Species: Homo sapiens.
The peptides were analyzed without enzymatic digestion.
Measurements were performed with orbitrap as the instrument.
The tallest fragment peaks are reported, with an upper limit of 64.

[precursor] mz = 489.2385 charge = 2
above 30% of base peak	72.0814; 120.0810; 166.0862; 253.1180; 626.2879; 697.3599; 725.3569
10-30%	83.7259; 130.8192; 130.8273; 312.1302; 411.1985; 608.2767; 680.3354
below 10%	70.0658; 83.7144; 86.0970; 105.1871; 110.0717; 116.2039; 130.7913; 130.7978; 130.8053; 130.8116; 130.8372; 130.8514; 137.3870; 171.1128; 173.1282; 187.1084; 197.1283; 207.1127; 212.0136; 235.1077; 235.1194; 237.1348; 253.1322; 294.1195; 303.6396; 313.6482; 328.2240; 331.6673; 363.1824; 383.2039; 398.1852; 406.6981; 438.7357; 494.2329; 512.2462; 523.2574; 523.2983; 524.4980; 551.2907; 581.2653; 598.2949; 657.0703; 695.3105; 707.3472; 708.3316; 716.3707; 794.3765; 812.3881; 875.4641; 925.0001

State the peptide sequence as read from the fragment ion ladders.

With a charge of 2+, the precursor at m/z 489.2385 amounts to 976.462 Da as a neutral molecule.

With a proton (1.007) as the starting point, the b ladder from the N-terminus reads:
b(n) 312.1302: +311.1229 = a stretch of undetermined residues
b(n) 411.1985: +99.0683 = V
b(n) 512.2462: +101.0477 = T
b(n) 626.2879: +114.0417 = N
b(n) 725.3569: +99.0690 = V
b(n) 812.3881: +87.0312 = S
From the final b ion to the whole peptide (MH+ minus water): 147.07 = F

These steps get as far as <gap 311.1229>VTNVSF, leaving the gaps open.

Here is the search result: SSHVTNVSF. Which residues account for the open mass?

- SSH: calculated 311.123, observed 311.1229
Calculated mass 976.461 Da; observed 976.462 Da.

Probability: 99%
Ion assignments:
imm. V	72.0814
imm. H	110.0717
imm. F	120.0810
y_1	166.0862
int. VS	187.1084
y_2-H2O	235.1077
int. HV	237.1348
y_2	253.1180
b_3-H2O	294.1195
b_3	312.1302
b_6 2+	313.6482
b_7 2+	363.1824
a_4	383.2039
b_8-NH3 2+	398.1852
b_8 2+	406.6981
b_4	411.1985
b_5-H2O	494.2329
b_5	512.2462
a_6	598.2949
b_6-H2O	608.2767
b_6	626.2879
a_7	697.3599
b_7-H2O	707.3472
b_7-NH3	708.3316
b_7	725.3569
b_8-H2O	794.3765
b_8	812.3881